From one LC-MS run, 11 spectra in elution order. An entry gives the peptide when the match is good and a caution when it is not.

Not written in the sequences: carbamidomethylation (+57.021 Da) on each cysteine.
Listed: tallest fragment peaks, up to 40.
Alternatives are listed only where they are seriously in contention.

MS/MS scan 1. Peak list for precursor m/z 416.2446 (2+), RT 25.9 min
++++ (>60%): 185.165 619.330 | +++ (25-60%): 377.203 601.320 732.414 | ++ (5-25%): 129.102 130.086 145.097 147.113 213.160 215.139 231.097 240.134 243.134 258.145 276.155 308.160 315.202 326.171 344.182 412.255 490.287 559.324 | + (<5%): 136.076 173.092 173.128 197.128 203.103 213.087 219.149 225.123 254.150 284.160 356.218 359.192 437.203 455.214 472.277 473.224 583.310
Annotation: y1-H2O at 129.10 | y1-NH3 at 130.09 | y1 at 147.11 | a2 at 185.17 | internal-LT-H2O at 197.13 | internal-TE-CO at 203.10 | internal-TE-H2O at 213.09 | b2 at 213.16 | internal-LT at 215.14 | internal-IE-H2O at 225.12 | internal-TE at 231.10 | internal-IE at 243.13 | y2-H2O at 258.15 | y2 at 276.16 | internal-ELT-H2O at 326.17 | internal-ELT at 344.18 | internal-IEL at 356.22 | y3-H2O at 359.19 | y3 at 377.20 | y4-H2O at 472.28 | internal-ELTE at 473.22 | y4 at 490.29 | y5-H2O at 601.32 | y5 at 619.33 | y6 at 732.41
Proposed peptide: VIELTEK - favoured; or VLELTEK - outside chance

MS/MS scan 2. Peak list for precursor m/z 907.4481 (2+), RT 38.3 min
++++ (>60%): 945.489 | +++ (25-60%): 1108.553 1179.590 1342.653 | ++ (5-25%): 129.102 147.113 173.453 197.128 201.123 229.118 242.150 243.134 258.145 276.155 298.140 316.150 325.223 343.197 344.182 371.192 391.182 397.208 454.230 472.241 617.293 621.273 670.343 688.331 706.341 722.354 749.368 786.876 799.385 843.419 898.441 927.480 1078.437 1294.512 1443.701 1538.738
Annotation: y1-H2O at 129.10 | y1 at 147.11 | internal-PV at 197.13 | b3 at 242.15 | internal-LE at 243.13 | y2-H2O at 258.15 | y2 at 276.16 | internal-PVK at 325.22 | a4 at 343.20 | internal-LET at 344.18 | b4 at 371.19 | y3 at 391.18 | b5-H2O at 454.23 | b5 at 472.24 | b6-H2O at 617.29 | y5 at 621.27 | internal-PVKTED at 670.34 | b7-H2O at 688.33 | b7 at 706.34 | y12^2 at 722.35 | y6 at 749.37 | y13^2 at 786.88 | y14^2 at 843.42 | p-H2O^2 at 898.44 | y8-H2O at 927.48 | y8 at 945.49 | y9 at 1108.55 | y10 at 1179.59 | y11 at 1342.65 | y12 at 1443.70 | b14 at 1538.74
Proposed peptide: GALETYAYPVKTEDEK - secure
Modifications: none
Share of listed intensity explained: 86%
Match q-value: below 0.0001
Protein match: Rhodanese domain-containing protein (SMUL_0902, A0AA86AL17)

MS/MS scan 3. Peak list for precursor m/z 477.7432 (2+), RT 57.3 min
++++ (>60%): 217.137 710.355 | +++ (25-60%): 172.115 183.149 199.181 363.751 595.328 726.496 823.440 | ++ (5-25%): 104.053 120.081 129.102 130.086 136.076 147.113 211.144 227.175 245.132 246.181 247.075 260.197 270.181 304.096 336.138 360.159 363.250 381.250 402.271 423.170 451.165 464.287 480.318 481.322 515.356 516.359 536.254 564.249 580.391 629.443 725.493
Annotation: immonium M at 104.05 | immonium F at 120.08 | y1-H2O at 129.10 | y1-NH3 at 130.09 | y1 at 147.11 | a2 at 217.14 | b2 at 245.13 | internal-DM at 247.08 | y2 at 260.20 | internal-DMG at 304.10 | internal-MGF at 336.14 | b3 at 360.16 | internal-DMGF at 451.17 | y4 at 464.29 | y5 at 595.33 | y6 at 710.36 | y7 at 823.44
Proposed peptide: MLDMGFIK - secure
Modifications: none
Share of listed intensity explained: 50%
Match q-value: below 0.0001
Protein match: DEAD-box ATP-dependent RNA helicase RhpA (rhlE3, A0AA86AQA9)

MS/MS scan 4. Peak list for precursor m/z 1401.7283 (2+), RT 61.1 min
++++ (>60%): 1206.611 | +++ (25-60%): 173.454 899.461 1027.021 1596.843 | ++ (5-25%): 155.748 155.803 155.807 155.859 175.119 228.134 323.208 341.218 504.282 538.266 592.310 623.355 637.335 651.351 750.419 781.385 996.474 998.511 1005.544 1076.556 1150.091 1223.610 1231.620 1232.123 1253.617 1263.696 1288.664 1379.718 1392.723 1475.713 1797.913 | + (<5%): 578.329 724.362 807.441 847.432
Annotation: y1 at 175.12 | b3 at 228.13 | b4-H2O at 323.21 | b4 at 341.22 | b5 at 504.28 | internal-PPKPGD at 592.31 | a6 at 623.36 | b6 at 651.35 | y6 at 724.36 | b7 at 750.42 | y7 at 781.39 | b8 at 807.44 | y18^2 at 899.46 | y10 at 996.47 | y20^2 at 998.51 | b10 at 1005.54 | y21^2 at 1027.02 | y22^2 at 1076.56 | y23^2 at 1150.09 | y12 at 1206.61 | y24^2 at 1231.62 | y24^2 13C at 1232.12 | p-H2O^2 at 1392.72 | y15 at 1475.71 | b16 at 1596.84 | y18 at 1797.91
Proposed peptide: GAVIYFVGPTPPKPGDPIGSAGPTTSYR - probable
Modifications: none
Share of listed intensity explained: 77%
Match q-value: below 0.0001
Protein match: Fumarate hydratase / tartrate dehydratase class I, beta subunit (SMUL_1679, A0AA86ALL9)

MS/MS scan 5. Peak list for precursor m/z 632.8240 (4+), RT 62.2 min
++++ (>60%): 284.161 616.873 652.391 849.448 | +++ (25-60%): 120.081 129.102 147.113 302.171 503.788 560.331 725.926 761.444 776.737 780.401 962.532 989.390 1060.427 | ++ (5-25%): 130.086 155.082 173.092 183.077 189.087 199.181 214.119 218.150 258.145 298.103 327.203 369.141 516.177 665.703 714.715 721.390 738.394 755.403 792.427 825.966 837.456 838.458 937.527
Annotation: immonium F at 120.08 | y1-H2O at 129.10 | y1-NH3 at 130.09 | y1 at 147.11 | a2 at 173.09 | b2-H2O at 183.08 | y2 at 218.15 | internal-KE at 258.15 | b3-H2O at 298.10 | y3-NH3 at 302.17 | b4-H2O at 369.14 | y9^2 at 503.79 | b5-H2O at 516.18 | y10^2 at 560.33 | y11^2 at 616.87 | y12^2 at 652.39 | y18^3 at 665.70 | y19^3 at 714.72 | y13^2 at 725.93 | y20^3 at 738.39 | y14^2 at 761.44 | y21^3 at 776.74 | y15^2 at 825.97 | b9-H2O at 989.39 | b10-H2O at 1060.43
Proposed peptide: EADAM(ox)TDKEAFALIFRPSLSTAK - secure
Modifications: oxidation on M5
Share of listed intensity explained: 64%
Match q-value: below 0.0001
Protein match: histidine kinase (cheA, A0AA86AL82)
Probably mixed in: TSLLGAFQAVEK, 2+, precursor 632.35. Ions: b2 at 189.09 | y6 at 721.39 | y7 at 792.43 | y8 at 849.45 | y9 at 962.53

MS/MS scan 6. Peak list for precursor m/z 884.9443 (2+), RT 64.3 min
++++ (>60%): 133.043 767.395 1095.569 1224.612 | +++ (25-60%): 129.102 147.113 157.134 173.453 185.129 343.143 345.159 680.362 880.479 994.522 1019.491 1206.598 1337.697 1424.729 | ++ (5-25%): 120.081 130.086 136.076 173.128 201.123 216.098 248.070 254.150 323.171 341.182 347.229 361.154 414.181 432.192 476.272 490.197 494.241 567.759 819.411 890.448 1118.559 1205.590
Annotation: immonium F at 120.08 | y1-H2O at 129.10 | y1-NH3 at 130.09 | immonium C(cam) at 133.04 | y1 at 147.11 | a2 at 157.13 | b2 at 185.13 | internal-TN at 216.10 | internal-CS at 248.07 | internal-LCS-H2O at 343.14 | b3 at 345.16 | y3 at 347.23 | internal-LCS at 361.15 | b4-H2O at 414.18 | b4 at 432.19 | y4 at 476.27 | internal-CSLE at 490.20 | y6 at 680.36 | y7 at 767.40 | y8 at 880.48 | y9 at 994.52 | y10 at 1095.57 | y11-H2O at 1206.60 | y11 at 1224.61 | y12 at 1337.70 | y13 at 1424.73
Proposed peptide: ALCSLETNLSGFESIK - secure
Modifications: only the fixed ones
Share of listed intensity explained: 78%
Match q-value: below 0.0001
Protein match: Carbamoyl phosphate synthase large chain (carB, A0AA86E1A4)
Probably mixed in: VTTQTNDGVAM(ox)LAQSVEATDEVVEK, 3+, precursor 884.43. Ions: b2 at 201.12 | y7 at 819.41 | y8 at 890.45 | y9 at 1019.49 | y10 at 1118.56 | y11 at 1205.59

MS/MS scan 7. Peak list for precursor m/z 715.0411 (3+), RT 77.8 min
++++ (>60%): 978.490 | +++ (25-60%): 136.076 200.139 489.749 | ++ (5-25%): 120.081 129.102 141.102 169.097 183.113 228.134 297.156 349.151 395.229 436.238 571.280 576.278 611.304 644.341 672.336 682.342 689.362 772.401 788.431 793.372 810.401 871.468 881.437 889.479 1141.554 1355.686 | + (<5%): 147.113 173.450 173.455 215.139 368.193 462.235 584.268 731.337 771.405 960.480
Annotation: immonium F at 120.08 | y1-H2O at 129.10 | immonium Y at 136.08 | internal-PA-CO at 141.10 | y1 at 147.11 | internal-PA at 169.10 | a2 at 200.14 | internal-TL at 215.14 | b2 at 228.13 | internal-PAQ at 297.16 | internal-YNA at 349.15 | internal-PAQA at 368.19 | y3 at 395.23 | internal-IYNA at 462.24 | y9^2 at 489.75 | y10^2 at 571.28 | b5 at 576.28 | internal-PAQASE at 584.27 | y5 at 611.30 | b6-NH3 at 672.34 | y6 at 682.34 | b6 at 689.36 | b7-NH3 at 771.41 | b7 at 788.43 | y7-NH3 at 793.37 | y7 at 810.40 | b8-H2O at 871.47 | y8 at 881.44 | b8 at 889.48 | y9-H2O at 960.48 | y9 at 978.49 | y10 at 1141.55 | y12 at 1355.69
Proposed peptide: NIYNALVTLYPAQASEFTK - secure
Modifications: none
Share of listed intensity explained: 92%
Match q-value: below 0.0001
Protein match: Manganese/zinc/iron chelate uptake transporter (MZT) family, periplasmic-binding protein (SMUL_0188, A0AA86DYA4)

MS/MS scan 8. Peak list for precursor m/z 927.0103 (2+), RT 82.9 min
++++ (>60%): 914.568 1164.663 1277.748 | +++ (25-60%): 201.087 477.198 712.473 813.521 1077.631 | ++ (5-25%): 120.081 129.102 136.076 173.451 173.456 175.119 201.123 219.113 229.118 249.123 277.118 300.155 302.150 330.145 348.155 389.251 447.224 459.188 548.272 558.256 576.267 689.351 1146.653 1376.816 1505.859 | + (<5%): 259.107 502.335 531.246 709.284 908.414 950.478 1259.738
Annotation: immonium F at 120.08 | immonium Y at 136.08 | y1 at 175.12 | internal-AE at 201.09 | internal-LS at 201.12 | internal-FA at 219.11 | internal-EV at 229.12 | a2 at 249.12 | b2-H2O at 259.11 | b2 at 277.12 | internal-AEV at 300.16 | b3-H2O at 330.15 | b3 at 348.16 | y3 at 389.25 | internal-FAEV at 447.22 | b4-H2O at 459.19 | b4 at 477.20 | y4 at 502.34 | a5 at 548.27 | b5-H2O at 558.26 | b5 at 576.27 | b6 at 689.35 | y6 at 712.47 | y7 at 813.52 | y8 at 914.57 | y9 at 1077.63 | y10-H2O at 1146.65 | y10 at 1164.66 | y11-H2O at 1259.74 | y11 at 1277.75 | y12 at 1376.82 | y13 at 1505.86
Proposed peptide: EFAEVLSYTTPILTLR - secure
Modifications: none
Share of listed intensity explained: 92%
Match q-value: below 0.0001
Protein match: Riboflavin synthase (ribE, A0AA86E0H6)

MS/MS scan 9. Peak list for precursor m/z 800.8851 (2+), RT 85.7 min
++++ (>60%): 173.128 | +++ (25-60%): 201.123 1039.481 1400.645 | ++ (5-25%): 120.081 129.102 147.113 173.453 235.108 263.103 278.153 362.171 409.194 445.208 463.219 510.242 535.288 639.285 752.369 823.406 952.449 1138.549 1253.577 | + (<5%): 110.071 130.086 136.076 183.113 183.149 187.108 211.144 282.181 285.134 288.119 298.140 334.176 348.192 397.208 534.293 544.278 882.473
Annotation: immonium F at 120.08 | y1-H2O at 129.10 | y1-NH3 at 130.09 | y1 at 147.11 | a2 at 173.13 | b2-H2O at 183.11 | internal-VS at 187.11 | b2 at 201.12 | internal-FD-CO at 235.11 | internal-FD at 263.10 | y2 at 278.15 | internal-SEA at 288.12 | b3 at 348.19 | internal-VFD at 362.17 | y3 at 409.19 | b4-H2O at 445.21 | b4 at 463.22 | y4 at 510.24 | b5-H2O at 544.28 | y5 at 639.29 | y6 at 752.37 | y7 at 823.41 | y8 at 952.45 | y9 at 1039.48 | y10 at 1138.55 | y11 at 1253.58 | y12 at 1400.65
Proposed peptide: TVFDVSEAIETMMK - secure
Modifications: none
Share of listed intensity explained: 90%
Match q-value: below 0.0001
Protein match: histidine kinase (SMUL_2820, A0AA86DZ73)

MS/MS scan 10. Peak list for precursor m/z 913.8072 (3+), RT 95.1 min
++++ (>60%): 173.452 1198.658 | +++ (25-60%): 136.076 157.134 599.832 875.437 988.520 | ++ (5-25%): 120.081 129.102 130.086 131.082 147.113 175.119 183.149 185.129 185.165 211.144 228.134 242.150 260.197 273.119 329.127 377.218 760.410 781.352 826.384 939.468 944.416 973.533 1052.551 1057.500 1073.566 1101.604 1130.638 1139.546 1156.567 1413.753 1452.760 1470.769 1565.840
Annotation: immonium F at 120.08 | y1-H2O at 129.10 | y1-NH3 at 130.09 | immonium Y at 136.08 | y1 at 147.11 | a2 at 157.13 | internal-PL-CO at 183.15 | b2 at 185.13 | internal-PL at 211.14 | internal-IGG at 228.13 | b3 at 242.15 | y2 at 260.20 | internal-GGGT at 273.12 | y10^2 at 599.83 | y6 at 760.41 | b7 at 781.35 | y7 at 875.44 | b8 at 944.42 | y8 at 988.52 | b9 at 1057.50 | y9 at 1101.60 | b10-NH3 at 1139.55 | b10 at 1156.57 | y10 at 1198.66 | y13 at 1413.75 | y14-H2O at 1452.76 | y14 at 1470.77 | y15-H2O at 1565.84
Proposed peptide: ALGYDFNYLVIGGGTPLIDEEELLK - secure
Modifications: none
Share of listed intensity explained: 78%
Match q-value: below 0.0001
Protein match: Oxygen-independent coproporphyrinogen III oxidase (SMUL_0352, A0AA86AJE9)

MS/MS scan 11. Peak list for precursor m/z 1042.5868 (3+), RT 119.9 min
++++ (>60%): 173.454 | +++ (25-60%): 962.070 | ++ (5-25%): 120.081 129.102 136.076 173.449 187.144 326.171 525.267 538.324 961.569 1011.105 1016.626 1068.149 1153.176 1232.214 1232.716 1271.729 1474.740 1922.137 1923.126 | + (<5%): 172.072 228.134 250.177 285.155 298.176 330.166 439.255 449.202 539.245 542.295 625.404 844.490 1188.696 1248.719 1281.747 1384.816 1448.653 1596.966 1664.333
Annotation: immonium F at 120.08 | y1-H2O at 129.10 | a2 at 187.14 | internal-GNL at 285.16 | internal-PLD at 326.17 | b3 at 330.17 | internal-PLDI at 439.26 | internal-DSFV at 449.20 | internal-PLDIV at 538.32 | y8 at 844.49 | y18^2 at 961.57 | y18^2 13C at 962.07 | y19^2 at 1011.11 | y22^2 at 1153.18 | y23^2 at 1188.70 | y24^2 at 1232.21 | y24^2 13C at 1232.72 | y12 at 1271.73 | y25^2 at 1281.75 | y13 at 1384.82 | y15 at 1596.97 | y18 at 1922.14 | y18 13C at 1923.13
Proposed peptide: TIDSFVSAGNLVPLDIVINTIVSAIKNSPK - probable
Modifications: none
Share of listed intensity explained: 52%
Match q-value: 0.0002
Protein match: Adenylate kinase (adk, A0AA86AKX4)

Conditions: Species listed for the study: Sulfurospirillum multivorans and Sulfurospirillum cavolei NBRC 109482. Proteomics of Sulfurospirillum multivorans and Sulfurospirillum cavolei to study fermentative hydrogen production. Cells were grown on pyruvate alone (fermentation) or pyruvate with fumarate as electron acceptor (respiration), and their proteomes were compared to identify the hydrogenase and enzymes involved in fermentation. Conditions of this sample: material: cells; extract: crude extract, short SDS gel cleanup. The proteins had been digested by trypsin. Setup: Orbitrap Fusion, HCD.